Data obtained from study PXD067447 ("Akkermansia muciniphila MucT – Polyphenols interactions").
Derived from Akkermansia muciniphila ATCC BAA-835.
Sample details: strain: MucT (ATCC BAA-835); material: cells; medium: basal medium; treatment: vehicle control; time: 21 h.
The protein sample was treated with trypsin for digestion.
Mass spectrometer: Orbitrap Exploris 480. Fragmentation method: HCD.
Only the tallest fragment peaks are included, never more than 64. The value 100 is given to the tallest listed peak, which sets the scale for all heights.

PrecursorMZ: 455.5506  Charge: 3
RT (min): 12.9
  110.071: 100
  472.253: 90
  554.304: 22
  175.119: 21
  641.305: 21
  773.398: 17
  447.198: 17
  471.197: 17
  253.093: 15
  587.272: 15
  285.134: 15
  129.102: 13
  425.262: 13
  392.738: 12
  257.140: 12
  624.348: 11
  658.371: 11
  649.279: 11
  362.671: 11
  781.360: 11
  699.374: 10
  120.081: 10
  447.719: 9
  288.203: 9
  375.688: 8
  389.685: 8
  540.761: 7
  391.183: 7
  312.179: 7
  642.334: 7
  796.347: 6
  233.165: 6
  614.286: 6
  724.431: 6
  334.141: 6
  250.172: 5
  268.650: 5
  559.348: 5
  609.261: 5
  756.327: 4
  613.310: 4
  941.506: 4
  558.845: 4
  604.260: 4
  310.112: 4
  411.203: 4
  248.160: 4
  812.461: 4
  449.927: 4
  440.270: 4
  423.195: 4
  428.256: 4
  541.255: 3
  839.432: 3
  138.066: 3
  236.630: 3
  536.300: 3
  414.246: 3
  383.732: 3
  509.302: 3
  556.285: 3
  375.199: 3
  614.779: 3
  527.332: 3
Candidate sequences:
1) HFADIGHDPAER	near certain
Modifications: none
Elemental formula: C59H85N19O19
Calculated monoisotopic mass: 1363.6269 Da
Precursor mass error: +2.2 ppm
Share of listed intensity explained: 60%
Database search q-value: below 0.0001
Taxon: Akkermansia muciniphila
Measured neutral mass: 1363.630 Da
Order not fixed by the main ion series: A3-D4, A10-E11
Interpreted peaks: immonium H (110.071), immonium F (120.081), y1+ (175.119), y4++ (236.630), HD internal (253.093), a2+ (257.140), b2+ (285.134), GHD internal (310.112), FAD internal (334.141), y6++ (362.671), y3+ (375.199), b7++ (389.685), y7++ (391.183), b8++ (447.198), b4+ (471.197), y4+ (472.253), y10++ (540.761), y5+ (587.272), a6+ (613.310), y11++ (614.286), b6+ (641.305), y7+ (781.360)
Likely co-fragmented peptide: RKEIDGLEIHR, 3+, precursor 455.93. Ions: y2+ (312.179), b3+ (414.246), y3+ (425.262), b4+ (527.332), y4+ (554.304), b6+ (699.374), b7+ (812.461), y7+ (839.432), b8+ (941.506)